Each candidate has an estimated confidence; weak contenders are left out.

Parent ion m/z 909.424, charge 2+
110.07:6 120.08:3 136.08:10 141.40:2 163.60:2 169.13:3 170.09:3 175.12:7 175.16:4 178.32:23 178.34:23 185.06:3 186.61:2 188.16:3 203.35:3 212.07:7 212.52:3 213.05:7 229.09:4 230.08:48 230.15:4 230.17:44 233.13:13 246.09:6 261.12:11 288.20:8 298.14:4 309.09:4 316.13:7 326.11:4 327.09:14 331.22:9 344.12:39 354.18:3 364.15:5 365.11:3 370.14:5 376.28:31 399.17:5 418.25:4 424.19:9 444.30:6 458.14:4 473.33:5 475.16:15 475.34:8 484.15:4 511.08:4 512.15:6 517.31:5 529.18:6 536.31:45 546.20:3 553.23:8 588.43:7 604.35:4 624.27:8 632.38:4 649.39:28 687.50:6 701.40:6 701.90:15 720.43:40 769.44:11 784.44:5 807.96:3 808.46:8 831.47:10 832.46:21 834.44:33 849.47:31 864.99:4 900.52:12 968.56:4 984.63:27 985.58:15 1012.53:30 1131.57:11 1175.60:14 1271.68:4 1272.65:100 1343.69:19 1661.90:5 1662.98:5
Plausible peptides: {"DNNMAPYYEALC(cam)K(tmt)": "almost certain, 99%"}
Mods: carbamidomethylation on C12 and a TMT 6/10/11-plex tag on K13; Theoretical neutral mass: 1816.8327 Da; Bond coverage: 11 of 12; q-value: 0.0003; From protein: 26S proteasome non-ATPase regulatory subunit 6 (PSMD6, Q15008); Location: 47-59
Fragment matches:
y1: 376.28
y2: 536.31
y3: 649.39
y4: 720.43
y5: 849.47
y6: 1012.53
y7: 1175.60
y8: 1272.65
y9: 1343.69
b2: 230.08
b3: 344.12
b4: 475.16
b5: 546.20
b2-H2O: 212.07
b2-NH3: 213.05
b3-H2O: 326.11
b3-NH3: 327.09
b4-NH3: 458.14
b5-NH3: 529.18
a3: 316.13
internal NN: 229.09
internal PY-CO: 233.13
internal NM: 246.09
internal PY: 261.12
internal PYY: 424.19
internal PYYE: 553.23
internal PYYEA: 624.27
immonium Y: 136.08
intact tag: 230.17

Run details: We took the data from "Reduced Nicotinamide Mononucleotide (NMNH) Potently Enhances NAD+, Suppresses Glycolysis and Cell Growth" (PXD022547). Sample origin: Homo sapiens. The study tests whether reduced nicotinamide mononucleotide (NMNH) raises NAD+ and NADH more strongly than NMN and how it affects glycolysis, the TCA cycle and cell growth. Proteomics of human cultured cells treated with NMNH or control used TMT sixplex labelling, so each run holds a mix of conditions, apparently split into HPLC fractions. Sample details: material: cultured cells. The protease used was trypsin. Fragment spectra were generated by HCD and measured on Orbitrap Fusion Lumos.